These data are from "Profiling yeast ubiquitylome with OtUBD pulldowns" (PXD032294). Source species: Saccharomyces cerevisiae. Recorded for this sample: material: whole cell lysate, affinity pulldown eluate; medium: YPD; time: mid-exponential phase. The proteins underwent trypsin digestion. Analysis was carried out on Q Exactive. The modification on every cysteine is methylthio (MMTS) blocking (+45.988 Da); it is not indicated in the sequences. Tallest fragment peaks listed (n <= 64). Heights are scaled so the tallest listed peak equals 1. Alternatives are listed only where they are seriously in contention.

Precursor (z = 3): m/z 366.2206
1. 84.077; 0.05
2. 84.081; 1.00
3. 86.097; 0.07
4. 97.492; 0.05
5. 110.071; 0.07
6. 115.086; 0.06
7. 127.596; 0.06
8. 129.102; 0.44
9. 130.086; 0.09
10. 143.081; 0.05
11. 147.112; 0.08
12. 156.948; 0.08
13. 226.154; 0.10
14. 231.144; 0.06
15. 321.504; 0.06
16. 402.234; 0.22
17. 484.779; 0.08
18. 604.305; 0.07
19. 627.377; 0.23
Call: KAAAQPKPASK, probability 0.90
Bond coverage: 4 of 10; Precursor neutral mass: 1095.640 Da
Assigned peaks: imm(K-NH3) = 84.081, y1-H2O+ = 129.102, y6+ = 627.377, y4+ = 402.234, y1-NH3+ = 130.086, y1+ = 147.112, y10++ = 484.779